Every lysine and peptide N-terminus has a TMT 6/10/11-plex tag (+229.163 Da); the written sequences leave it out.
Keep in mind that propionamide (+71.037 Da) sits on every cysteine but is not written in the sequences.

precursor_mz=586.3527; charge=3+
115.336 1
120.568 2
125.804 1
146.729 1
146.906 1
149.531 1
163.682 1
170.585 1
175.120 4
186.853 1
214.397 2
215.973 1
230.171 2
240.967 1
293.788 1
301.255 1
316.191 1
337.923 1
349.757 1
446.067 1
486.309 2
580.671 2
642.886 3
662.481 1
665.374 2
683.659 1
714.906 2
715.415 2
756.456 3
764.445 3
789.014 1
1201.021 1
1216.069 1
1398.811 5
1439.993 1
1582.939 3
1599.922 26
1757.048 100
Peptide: VVGKEQGQNLAR [90%]
Elemental formula: C70[13C]8H135N21[15N]2O22
Error: +0.1 ppm
Explained intensity: 67%
Bond coverage: 7 of 11
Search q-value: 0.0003
Precursor neutral mass: 1756.036 Da
Stretches of unproven order: G3-E5, Q6-Q8
Annotated peaks: 175.120: y(1), 230.171: intact tag, 486.309: b(5)^2+, 580.671: precursor-NH3^3+, 642.886: b(8)^2+, 665.374: y(10)^2+, 714.906: y(11)^2+, 756.456: b(10)^2+, 1398.811: b(9), 1582.939: b(11), 1757.048: precursor

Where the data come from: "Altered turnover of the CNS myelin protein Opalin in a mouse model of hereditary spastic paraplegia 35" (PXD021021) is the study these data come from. Organism of origin: Mus musculus. Sample conditions: material: brain myelin; mixed conditions: wild type and FA2H knockout at 6, 13 and 17 months. Proteolytic enzyme: trypsin. The measurements were made on LTQ Orbitrap Velos. Note that fragments of known charge are reported as if singly charged.